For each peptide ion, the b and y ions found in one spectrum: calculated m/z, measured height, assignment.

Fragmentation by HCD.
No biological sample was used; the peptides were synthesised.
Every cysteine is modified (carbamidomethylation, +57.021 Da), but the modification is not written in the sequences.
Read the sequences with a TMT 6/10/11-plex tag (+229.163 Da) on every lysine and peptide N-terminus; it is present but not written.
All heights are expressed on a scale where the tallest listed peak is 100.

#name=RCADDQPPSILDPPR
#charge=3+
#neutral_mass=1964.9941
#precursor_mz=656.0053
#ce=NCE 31
175.119/12 y1
272.172/1 y2
366.687/8 b4 2+
369.224/100 y3
424.200/41 b5 2+
488.229/14 b6 2+
496.282/6 y9 2+
536.756/9 b7 2+
585.282/1 b8 2+
597.336/1 y5
628.798/6 b9 2+
685.340/5 b10 2+
732.366/4 b4
741.882/3 b11 2+
797.452/2 y7
799.396/88 b12 2+
847.393/16 b5
894.504/7 y8
975.452/12 b6
991.557/5 y9
1119.616/6 y10
1234.643/2 y11
$$$$

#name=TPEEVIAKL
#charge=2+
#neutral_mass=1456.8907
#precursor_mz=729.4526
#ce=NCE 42
331.218/100 b1
489.360/40 y2
557.313/14 b3
560.397/65 y3
663.905/9 b8 2+
673.481/35 y4
686.356/47 b4
772.549/16 y5
785.424/33 b5
898.508/21 b6
901.592/12 y6
969.545/14 b7
1030.635/6 y7
1127.687/40 y8
$$$$

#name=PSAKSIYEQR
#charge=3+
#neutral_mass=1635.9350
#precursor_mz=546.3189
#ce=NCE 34
175.119/26 y1
303.178/64 y2
414.255/2 b2
421.779/5 b4 2+
465.295/8 b5 2+
521.837/27 b6 2+
576.832/2 y7 2+
595.283/3 y4
603.368/30 b7 2+
612.351/3 y8 2+
655.867/5 y9 2+
667.890/100 b8 2+
731.919/18 b9 2+
795.400/3 y6
$$$$

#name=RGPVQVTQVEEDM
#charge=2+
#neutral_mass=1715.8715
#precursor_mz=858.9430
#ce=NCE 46
150.058/71 y1
265.085/37 y2
386.271/68 b1
433.774/68 b6 2+
443.293/16 b2
484.298/79 b7 2+
540.346/8 b3
548.327/100 b8 2+
597.861/11 b9 2+
639.414/53 b4
767.473/87 b5
866.541/13 b6
967.589/29 b7
1095.647/13 b8
$$$$

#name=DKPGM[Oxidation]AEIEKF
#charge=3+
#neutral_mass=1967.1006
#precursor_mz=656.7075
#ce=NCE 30
345.197/100 b1
351.731/90 b2 2+
400.258/7 b3 2+
428.768/22 b4 2+
502.286/35 b5 2+
523.344/57 y2
537.805/30 b6 2+
602.326/96 b7 2+
633.834/21 y9 2+
652.387/100 y3
658.868/43 b8 2+
702.455/22 b2
723.389/29 b9 2+
765.471/66 y4
812.463/68 y10 2+
894.513/28 y5
965.551/20 y6
$$$$

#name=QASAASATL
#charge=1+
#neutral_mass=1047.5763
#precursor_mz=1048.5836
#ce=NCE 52
132.102/1 y1
233.150/1 y2
358.229/100 b1
429.266/42 b2
516.298/32 b3
587.335/8 b4
658.372/2 b5
$$$$

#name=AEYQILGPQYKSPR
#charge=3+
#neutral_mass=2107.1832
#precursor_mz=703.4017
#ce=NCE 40
175.119/12 y1
272.172/15 y2
301.207/30 b1
359.204/9 y3
430.250/58 b2
552.822/12 y7 2+
581.333/13 y8 2+
593.313/49 b3
637.875/10 y9 2+
721.372/100 b4
758.446/4 y11 2+
834.456/35 b5
839.978/4 y12 2+
879.525/5 y5
947.540/21 b6
1004.561/11 b7
1104.636/14 y7
1161.658/38 y8
1274.742/19 y9
1387.826/7 y10
$$$$

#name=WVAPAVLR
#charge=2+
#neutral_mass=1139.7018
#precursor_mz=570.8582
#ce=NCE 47
175.119/100 y1
288.203/11 y2
387.271/5 y3
416.250/60 b1
458.309/3 y4
515.318/47 b2
555.361/16 y5
586.355/58 b3
626.398/10 y6
683.408/6 b4
725.467/11 y7
754.445/22 b5
853.513/2 b6
$$$$

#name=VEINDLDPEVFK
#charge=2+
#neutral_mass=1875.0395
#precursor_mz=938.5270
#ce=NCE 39
329.239/36 b1
376.276/41 y1
458.281/69 b2
523.344/37 y2
571.365/18 b3
622.413/20 y3
685.408/10 b4
751.455/3 y4
800.435/47 b5
848.508/100 y5
913.519/9 b6
963.535/7 y6
1028.546/62 b7
1076.619/6 y7
1191.646/2 y8
1254.641/6 b9
1305.689/4 y9
1353.710/3 b10
1418.773/2 y10
1500.778/1 b11
1547.815/2 y11
$$$$

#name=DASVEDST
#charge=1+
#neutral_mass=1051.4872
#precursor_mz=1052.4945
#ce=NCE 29
345.197/29 b1
416.234/24 b2
503.266/36 b3
602.335/40 b4
731.377/39 b5
846.404/100 b6
933.436/24 b7
$$$$

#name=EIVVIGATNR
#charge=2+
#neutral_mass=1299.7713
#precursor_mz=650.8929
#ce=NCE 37
175.119/46 y1
289.162/6 y2
359.213/67 b1
390.210/4 y3
461.247/6 y4
472.297/54 b2
518.268/24 y5
571.365/75 b3
631.352/28 y6
670.434/100 b4
730.421/41 y7
783.518/40 b5
829.489/59 y8
840.539/38 b6
911.576/23 b7
942.573/65 y9
1012.624/10 b8
$$$$

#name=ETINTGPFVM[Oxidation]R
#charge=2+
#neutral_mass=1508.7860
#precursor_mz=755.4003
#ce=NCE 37
175.119/40 y1
359.213/54 b1
460.260/57 b2
573.345/43 b3
665.344/1 y5
687.387/61 b4
722.365/2 y6
788.435/35 b5
823.413/1 y7
845.457/100 b6
937.456/2 y8
942.509/6 b7
1089.578/27 b8
1151.588/1 y10
1188.646/11 b9
$$$$

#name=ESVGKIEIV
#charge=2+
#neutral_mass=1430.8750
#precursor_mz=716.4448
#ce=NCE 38
231.170/3 y2
359.213/23 b1
360.213/2 y3
446.245/15 b2
480.300/24 b5 2+
536.842/19 b6 2+
537.342/7 y8 2+
545.313/11 b3
601.363/100 b7 2+
602.335/4 b4
657.905/28 b8 2+
830.555/2 y5
887.576/11 y6
959.593/1 b5
986.645/3 y7
1073.677/9 y8
$$$$

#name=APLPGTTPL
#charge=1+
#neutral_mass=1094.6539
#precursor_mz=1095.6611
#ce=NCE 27
229.155/4 y2
301.207/25 b1
330.202/2 y3
398.260/5 b2
511.344/100 b3
585.324/80 y6
608.397/2 b4
665.418/9 b5
698.408/2 y7
766.466/29 b6
795.461/57 y8
867.514/81 b7
$$$$